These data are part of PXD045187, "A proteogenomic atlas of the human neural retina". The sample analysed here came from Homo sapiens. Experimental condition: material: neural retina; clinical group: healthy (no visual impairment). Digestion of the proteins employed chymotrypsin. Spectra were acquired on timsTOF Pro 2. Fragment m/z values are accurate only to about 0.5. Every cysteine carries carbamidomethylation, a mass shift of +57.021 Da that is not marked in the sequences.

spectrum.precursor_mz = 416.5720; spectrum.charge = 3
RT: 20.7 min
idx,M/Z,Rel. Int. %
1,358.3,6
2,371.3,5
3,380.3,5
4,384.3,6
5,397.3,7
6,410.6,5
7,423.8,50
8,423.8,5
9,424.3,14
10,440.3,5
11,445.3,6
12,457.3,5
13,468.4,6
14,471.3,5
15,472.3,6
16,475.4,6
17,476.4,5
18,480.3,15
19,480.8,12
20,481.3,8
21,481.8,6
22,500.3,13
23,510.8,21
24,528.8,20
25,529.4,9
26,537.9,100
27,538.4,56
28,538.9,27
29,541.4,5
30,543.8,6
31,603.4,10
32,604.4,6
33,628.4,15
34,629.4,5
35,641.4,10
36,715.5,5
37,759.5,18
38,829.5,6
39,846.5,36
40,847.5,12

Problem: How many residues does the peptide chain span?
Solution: The peptide has 11 residues.

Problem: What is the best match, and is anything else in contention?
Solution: (ac)-MDLSGVKKKSL, probability 99%

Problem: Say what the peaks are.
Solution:
ion	m/z
y7++	380.3
b3-H2O	384.3
y8++	423.8
y4-H2O	457.3
y4	475.4
y9++	480.3
y10-H2O++	528.8
y10++	537.9
y5	603.4
y7	759.5
y8	846.5
y8 iso1	847.5

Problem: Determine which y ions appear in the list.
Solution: y4, y5, y7, y8, y9 and y10.

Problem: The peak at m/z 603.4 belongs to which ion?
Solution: That peak, m/z 603.4, is y5: the last 5 residues (KKKSL), charge 1+.